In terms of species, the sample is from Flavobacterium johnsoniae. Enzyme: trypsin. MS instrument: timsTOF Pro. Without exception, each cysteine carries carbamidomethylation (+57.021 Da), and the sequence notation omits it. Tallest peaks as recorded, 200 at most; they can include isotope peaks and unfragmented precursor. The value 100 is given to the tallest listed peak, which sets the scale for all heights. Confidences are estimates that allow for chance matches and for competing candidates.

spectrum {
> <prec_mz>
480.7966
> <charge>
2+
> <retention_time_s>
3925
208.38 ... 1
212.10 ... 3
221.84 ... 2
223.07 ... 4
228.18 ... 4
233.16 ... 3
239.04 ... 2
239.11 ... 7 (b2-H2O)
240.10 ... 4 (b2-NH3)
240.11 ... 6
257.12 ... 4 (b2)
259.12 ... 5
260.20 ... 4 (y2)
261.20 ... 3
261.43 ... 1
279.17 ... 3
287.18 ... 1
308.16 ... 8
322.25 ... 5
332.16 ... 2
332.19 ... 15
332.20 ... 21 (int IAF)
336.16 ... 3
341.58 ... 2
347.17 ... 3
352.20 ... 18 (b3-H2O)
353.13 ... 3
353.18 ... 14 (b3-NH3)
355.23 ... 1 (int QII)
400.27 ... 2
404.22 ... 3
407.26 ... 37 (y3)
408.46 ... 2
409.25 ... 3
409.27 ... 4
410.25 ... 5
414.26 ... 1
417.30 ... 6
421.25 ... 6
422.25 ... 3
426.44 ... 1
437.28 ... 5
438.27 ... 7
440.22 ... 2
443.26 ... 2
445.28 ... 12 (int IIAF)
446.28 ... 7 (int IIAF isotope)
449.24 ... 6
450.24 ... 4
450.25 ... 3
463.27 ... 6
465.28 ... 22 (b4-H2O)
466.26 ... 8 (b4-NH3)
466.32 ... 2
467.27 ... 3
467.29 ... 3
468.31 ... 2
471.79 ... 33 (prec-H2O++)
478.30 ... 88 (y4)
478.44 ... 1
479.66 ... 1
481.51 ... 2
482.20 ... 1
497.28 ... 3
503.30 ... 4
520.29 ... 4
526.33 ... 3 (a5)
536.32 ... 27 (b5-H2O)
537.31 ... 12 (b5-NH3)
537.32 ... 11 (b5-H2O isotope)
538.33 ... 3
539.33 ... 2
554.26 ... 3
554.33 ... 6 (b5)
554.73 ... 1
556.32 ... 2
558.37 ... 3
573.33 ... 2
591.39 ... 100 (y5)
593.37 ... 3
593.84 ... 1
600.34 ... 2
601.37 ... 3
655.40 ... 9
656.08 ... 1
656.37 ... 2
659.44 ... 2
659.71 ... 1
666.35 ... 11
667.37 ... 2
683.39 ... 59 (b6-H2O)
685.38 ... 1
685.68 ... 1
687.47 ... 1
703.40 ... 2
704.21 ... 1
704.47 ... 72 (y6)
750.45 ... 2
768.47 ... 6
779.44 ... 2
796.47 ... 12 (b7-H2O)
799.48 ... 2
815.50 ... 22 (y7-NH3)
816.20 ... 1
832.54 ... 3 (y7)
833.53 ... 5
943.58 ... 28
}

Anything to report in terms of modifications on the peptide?
No, there is none to report.

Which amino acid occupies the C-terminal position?
K, lysine.

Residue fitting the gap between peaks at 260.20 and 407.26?
The match is phenylalanine (F): gap 147.06, residue mass 147.07.

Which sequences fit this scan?
QQIIAFLK (high)

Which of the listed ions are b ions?
b2 and b5.